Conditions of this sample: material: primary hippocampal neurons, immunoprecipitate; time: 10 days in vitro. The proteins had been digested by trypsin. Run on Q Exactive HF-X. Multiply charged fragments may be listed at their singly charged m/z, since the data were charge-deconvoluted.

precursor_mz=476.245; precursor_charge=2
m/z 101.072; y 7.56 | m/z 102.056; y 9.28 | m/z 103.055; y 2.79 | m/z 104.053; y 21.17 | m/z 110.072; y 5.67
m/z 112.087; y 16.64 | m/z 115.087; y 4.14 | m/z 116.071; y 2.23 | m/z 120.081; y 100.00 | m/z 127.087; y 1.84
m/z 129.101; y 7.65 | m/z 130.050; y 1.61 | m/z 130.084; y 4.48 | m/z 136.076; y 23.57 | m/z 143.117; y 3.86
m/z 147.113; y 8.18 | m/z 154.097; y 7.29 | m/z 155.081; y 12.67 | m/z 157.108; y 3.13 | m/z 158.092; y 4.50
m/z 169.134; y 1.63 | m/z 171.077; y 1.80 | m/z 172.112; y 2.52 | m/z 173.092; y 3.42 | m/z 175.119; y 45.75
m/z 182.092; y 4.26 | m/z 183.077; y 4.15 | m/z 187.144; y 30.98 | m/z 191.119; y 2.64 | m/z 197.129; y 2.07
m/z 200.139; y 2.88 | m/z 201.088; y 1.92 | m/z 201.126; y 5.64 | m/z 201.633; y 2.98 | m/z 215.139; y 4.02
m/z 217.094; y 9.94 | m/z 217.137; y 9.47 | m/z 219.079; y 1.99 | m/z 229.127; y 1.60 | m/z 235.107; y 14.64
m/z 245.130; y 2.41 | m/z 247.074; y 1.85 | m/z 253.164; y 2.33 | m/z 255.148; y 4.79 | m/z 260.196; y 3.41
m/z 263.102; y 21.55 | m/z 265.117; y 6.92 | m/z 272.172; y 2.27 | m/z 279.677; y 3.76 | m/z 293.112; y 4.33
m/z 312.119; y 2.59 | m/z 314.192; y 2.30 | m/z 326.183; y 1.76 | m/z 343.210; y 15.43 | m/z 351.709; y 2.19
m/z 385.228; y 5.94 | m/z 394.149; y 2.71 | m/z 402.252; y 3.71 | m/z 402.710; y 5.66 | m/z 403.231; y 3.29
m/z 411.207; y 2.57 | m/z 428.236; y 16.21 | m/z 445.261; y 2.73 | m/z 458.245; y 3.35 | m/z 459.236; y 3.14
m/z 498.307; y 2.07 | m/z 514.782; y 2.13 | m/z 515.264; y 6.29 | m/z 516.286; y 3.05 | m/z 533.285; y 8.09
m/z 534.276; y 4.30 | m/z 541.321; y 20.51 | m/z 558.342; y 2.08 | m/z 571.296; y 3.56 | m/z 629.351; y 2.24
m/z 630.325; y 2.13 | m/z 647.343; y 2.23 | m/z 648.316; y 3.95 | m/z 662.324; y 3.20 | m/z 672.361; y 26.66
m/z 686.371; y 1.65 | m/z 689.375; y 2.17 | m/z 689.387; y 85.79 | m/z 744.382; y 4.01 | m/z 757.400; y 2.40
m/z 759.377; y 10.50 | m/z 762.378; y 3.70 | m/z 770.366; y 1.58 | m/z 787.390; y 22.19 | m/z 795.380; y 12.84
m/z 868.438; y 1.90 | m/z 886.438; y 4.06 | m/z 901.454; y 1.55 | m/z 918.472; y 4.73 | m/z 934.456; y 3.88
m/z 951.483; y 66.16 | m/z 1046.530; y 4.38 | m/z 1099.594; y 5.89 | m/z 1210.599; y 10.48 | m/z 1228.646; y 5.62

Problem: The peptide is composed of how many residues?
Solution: Residues: 7.

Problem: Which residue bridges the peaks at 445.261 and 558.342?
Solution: The spacing comes out at 113.081. That corresponds to leucine or isoleucine (L/I), residue mass 113.084.

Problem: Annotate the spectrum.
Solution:
  175.119 y1 +R
  445.261 y3 +NR
  558.342 y4 +L
  279.677 y4++
  689.387 y5 +M
  402.710 y6++ +D
  263.102 b2 +FD
  157.108 y1-H2O
  158.092 y1-NH3
  314.192 y2-NH3
  428.236 y3-NH3
  541.321 y4-NH3
  672.361 y5-NH3
  787.390 y6-NH3
  235.107 a2
  951.483 parent
  217.137 int(ML-CO)
  219.079 int(DM-CO)
  245.130 int(ML)
  247.074 int(DM)
  104.053 Imm-M
  112.087 Imm-R-NH3
  120.081 Imm-F

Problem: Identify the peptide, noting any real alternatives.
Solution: FDMLNRR (98%)

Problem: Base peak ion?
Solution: Ion Imm-F is the peak at m/z 120.081: the immonium ion of phenylalanine.

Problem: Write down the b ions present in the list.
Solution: b2.

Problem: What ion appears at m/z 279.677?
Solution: m/z 279.677 is identified as y4++, representing the last 4 residues (LNRR), charge 2+.